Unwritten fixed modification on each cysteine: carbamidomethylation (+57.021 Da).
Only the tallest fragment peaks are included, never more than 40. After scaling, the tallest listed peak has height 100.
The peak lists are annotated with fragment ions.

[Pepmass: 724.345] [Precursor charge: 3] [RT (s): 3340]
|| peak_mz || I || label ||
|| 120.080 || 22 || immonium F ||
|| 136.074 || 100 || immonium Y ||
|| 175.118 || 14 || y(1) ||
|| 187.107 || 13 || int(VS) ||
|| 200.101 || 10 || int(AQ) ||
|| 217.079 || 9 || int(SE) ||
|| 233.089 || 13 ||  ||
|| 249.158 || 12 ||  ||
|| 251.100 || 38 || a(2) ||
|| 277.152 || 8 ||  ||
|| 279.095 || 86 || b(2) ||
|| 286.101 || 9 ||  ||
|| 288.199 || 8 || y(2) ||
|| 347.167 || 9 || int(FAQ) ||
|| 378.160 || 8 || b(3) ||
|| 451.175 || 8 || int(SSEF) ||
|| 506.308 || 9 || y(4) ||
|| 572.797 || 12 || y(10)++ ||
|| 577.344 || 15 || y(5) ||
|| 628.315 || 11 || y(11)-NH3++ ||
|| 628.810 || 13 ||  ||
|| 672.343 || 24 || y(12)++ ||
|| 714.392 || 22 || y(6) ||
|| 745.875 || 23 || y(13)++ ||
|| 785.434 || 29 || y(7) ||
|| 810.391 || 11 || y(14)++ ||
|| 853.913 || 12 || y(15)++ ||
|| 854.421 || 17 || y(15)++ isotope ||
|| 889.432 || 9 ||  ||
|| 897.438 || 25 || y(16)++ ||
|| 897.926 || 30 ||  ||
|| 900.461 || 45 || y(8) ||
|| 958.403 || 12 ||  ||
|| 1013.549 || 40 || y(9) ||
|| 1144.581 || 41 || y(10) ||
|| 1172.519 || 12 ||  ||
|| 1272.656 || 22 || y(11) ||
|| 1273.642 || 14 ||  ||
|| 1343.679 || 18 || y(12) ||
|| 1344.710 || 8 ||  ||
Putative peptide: YDVSSEFAQMLDAHAAFLR (confident)
Mods: none
Formula: C97H143N25O30S
Monoisotopic mass: 2170.0153 Da
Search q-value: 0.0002

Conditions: Digestion enzyme: trypsin. Which instrument and fragmentation? Orbitrap Exploris 480 and HCD.